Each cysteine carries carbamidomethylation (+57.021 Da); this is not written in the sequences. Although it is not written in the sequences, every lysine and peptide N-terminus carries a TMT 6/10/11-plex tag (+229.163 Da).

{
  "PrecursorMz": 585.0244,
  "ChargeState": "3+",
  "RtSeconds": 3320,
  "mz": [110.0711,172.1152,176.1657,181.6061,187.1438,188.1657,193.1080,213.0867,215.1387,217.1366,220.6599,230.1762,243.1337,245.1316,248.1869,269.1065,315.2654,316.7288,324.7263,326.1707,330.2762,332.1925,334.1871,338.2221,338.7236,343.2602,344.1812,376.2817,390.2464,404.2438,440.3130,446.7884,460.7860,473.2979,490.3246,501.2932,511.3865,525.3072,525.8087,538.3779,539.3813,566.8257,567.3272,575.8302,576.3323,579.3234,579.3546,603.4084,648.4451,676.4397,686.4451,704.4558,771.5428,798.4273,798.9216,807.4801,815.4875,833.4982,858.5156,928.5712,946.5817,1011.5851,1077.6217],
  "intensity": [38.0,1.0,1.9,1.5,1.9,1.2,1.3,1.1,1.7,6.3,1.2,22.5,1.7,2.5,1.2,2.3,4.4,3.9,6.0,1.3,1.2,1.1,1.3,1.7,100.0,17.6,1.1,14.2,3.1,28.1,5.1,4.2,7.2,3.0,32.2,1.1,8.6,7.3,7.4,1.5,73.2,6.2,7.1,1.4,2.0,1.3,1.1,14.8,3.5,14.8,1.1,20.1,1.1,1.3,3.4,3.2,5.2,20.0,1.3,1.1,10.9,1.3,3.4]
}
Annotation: 376.28 -> y1 +K, 490.32 -> y2 +N, 603.41 -> y3 +I, 704.46 -> y4 +T, 833.50 -> y5 +E, 946.58 -> y6 +I, 1077.62 -> y7 +M, 343.26 -> b1 +I, 440.31 -> b2 +P, 539.38 -> b3 +V, 676.44 -> b4 +H, 338.72 -> b4²⁺, 807.48 -> b5 +M, 404.24 -> b5²⁺, 460.79 -> b6²⁺ +I, 525.31 -> b7²⁺ +E, 575.83 -> b8²⁺ +T, 473.30 -> y2-NH3, 686.45 -> y4-H2O, 815.49 -> y5-H2O, 928.57 -> y6-H2O, 566.83 -> b8-H2O²⁺, 315.27 -> a1, 511.39 -> a3, 648.45 -> a4, 579.35 -> prec-NH3³⁺, 187.14 -> int TI-CO, 215.14 -> int TI, 217.14 -> int MI-CO, 243.13 -> int IE, 245.13 -> int MI, 269.11 -> int HM, 334.19 -> int PVH, 110.07 -> imm. H, 525.81 -> b7²⁺ M+1, 567.33 -> b8-H2O²⁺ M+1, 576.33 -> b8²⁺ M+1
Peptide: IPVHMIETINK
How sure: 99%
Next best: n/a
Chemical formula: C74[13C]8H139N17[15N]2O20S | Precursor error: +8.0 ppm | Share of listed intensity explained: 87% | Bond coverage: 10 of 10 | Source protein: RNA polymerase sigma factor RpoD (rpoD, P00579) | Residues: 452-462 | Measured neutral mass: 1752.051 Da | Order not shown by the fragments: none

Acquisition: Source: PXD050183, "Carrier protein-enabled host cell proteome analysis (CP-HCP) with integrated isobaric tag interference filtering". Organism(s): Escherichia coli. DH5-alpha E. coli grown in LB, lysed, trypsin-digested, TMT-labelled and multiplexed with varying carrier proteome and BSA; analysed on Orbitrap Fusion by data-dependent MS2 or SPS-MS3 with real-time search. The sample: strain: DH5-alpha; material: cell lysate digest; medium: LB broth. The peptides come from proteins digested with trypsin. Instrument = Orbitrap Fusion; fragmentation = HCD.